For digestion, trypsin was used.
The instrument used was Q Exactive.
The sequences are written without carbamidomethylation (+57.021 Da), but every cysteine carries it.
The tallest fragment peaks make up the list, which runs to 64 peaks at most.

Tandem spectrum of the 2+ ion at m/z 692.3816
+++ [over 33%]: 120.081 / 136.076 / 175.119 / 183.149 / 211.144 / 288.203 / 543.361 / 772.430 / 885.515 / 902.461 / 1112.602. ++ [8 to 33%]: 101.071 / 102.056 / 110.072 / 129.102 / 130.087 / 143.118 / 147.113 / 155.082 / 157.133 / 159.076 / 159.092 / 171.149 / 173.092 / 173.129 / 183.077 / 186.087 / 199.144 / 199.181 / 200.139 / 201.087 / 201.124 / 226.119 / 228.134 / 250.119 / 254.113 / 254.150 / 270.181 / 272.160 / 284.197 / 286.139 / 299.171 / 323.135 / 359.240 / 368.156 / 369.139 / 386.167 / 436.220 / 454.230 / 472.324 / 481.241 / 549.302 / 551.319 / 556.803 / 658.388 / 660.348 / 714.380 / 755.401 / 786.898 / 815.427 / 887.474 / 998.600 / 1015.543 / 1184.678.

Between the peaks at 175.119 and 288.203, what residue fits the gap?
Difference 113.084, in line with leucine or isoleucine (L/I) (residue mass 113.084).

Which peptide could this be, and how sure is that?
EAANLLNDALAIR (confidence 0.99)

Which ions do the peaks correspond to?
102.056 [a1], 173.092 [a2], 175.119 [y1], 183.077 [b2-H2O], 201.087 [b2], 254.113 [b3-H2O], 288.203 [y2], 299.171 [int ANL], 359.240 [y3], 368.156 [b4-H2O], 369.139 [b4-NH3], 386.167 [b4], 472.324 [y4], 481.241 [b5-H2O], 543.361 [y5], 658.388 [y6], 755.401 [y7-NH3], 772.430 [y7], 885.515 [y8], 998.600 [y9]

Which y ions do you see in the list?
y1, y2, y3, y4, y5, y6, y7, y8 and y9.

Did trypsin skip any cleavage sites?
Missed sites: 0.

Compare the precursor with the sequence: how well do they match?
Error -2.3 ppm vs. calculated m/z 692.3832.